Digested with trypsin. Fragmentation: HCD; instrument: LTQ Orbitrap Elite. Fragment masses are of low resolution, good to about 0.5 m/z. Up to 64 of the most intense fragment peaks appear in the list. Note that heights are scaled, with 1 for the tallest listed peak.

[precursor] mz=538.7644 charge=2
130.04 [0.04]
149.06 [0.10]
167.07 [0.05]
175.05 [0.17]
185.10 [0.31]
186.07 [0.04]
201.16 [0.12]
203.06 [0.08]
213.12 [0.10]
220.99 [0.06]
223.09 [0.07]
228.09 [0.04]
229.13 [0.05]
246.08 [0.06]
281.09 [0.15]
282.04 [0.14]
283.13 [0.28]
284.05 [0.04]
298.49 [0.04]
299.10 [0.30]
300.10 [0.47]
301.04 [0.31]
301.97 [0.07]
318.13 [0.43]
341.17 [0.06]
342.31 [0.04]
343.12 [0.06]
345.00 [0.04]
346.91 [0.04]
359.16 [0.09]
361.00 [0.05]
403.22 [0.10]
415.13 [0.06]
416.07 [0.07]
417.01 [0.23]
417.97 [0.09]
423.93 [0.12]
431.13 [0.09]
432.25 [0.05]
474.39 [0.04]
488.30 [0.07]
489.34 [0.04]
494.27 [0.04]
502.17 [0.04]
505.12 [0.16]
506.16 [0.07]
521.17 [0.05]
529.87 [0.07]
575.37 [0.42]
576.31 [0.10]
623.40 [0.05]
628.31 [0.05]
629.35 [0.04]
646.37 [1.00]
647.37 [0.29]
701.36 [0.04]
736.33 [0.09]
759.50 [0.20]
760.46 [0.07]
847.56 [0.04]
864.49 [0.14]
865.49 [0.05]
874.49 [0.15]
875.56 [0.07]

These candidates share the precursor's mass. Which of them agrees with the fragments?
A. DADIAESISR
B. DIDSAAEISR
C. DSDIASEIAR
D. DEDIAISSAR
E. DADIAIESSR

Pick C, DSDIASEIAR. Matched b and y ions per candidate: 3 for A, 6 for B, 12 for C, 4 for D and 3 for E.

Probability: 99%
Fragment assignments: 175.05 a2 or y1, 185.10 b2-H2O, 203.06 b2, 228.09 y2-H2O, 229.13 y2-NH3, 246.08 y2, 300.10 b3-H2O, 318.13 b3, 341.17 y3-H2O, 359.16 y3, 403.22 a4, 431.13 b4, 488.30 y4, 502.17 b5, 529.87 parent-H2O(2+), 575.37 y5, 576.31 y5 13C, 628.31 y6-H2O, 646.37 y6, 647.37 y6 13C, 759.50 y7, 760.46 y7 13C, 874.49 y8, 875.56 y8 13C